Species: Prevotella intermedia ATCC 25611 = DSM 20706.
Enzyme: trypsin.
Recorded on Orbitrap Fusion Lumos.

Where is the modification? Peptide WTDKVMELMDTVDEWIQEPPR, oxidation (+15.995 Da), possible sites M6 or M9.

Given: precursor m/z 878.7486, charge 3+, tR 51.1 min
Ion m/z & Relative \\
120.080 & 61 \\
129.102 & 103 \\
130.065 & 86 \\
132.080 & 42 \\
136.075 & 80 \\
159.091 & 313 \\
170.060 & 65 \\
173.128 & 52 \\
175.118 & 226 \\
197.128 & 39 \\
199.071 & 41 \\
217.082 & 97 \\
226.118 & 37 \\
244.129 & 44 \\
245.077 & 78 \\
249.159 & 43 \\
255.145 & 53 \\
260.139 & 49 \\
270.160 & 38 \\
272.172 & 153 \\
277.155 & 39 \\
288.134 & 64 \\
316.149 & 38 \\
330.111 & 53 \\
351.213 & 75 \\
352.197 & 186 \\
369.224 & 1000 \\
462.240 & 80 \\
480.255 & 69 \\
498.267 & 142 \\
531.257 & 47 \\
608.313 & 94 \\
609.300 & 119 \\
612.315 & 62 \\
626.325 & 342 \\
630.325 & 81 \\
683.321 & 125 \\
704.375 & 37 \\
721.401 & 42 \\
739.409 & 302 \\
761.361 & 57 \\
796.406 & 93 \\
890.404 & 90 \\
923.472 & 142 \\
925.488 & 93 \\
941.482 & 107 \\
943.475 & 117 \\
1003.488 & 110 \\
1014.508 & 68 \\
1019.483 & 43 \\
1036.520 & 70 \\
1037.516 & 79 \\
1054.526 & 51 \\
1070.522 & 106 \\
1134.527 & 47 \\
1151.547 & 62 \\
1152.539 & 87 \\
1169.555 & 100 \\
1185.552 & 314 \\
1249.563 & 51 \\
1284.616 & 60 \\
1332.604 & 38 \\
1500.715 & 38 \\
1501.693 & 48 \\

Modification site M9, peptide WTDKVMELM[Oxidation]DTVDEWIQEPPR. Looking at b6 at 761.361, b7 at 890.404 and b8 at 1003.488, the match is with M9, not with M6.

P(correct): 90%
Next best: WTDKVMELMDTVDEW[Oxidation]IQEPPR (prob. 10%)
Explained peaks (top candidate): immonium W at 159.091, y1 at 175.118, int TD-18 at 199.071, int TD at 217.082, int DK at 244.129, int DE at 245.077, y2-17 at 255.145, a2 at 260.139, y2 at 272.172, b2 at 288.134, int DTV at 316.149, y3-18 at 351.213, y3-17 at 352.197, y3 at 369.224, y4-18 at 480.255, y4 at 498.267, b4 at 531.257, y5-18 at 608.313, y5-17 at 609.300, b5-18 at 612.315, y5 at 626.325, b5 at 630.325, y6-18 at 721.401, y6 at 739.409, b6 at 761.361, b7 at 890.404, y7 at 925.488, b8 at 1003.488, y8-18 at 1036.520, y8-18 isotope at 1037.516, y8 at 1054.526, y9-18 at 1151.547, y9-17 at 1152.539, y9 at 1169.555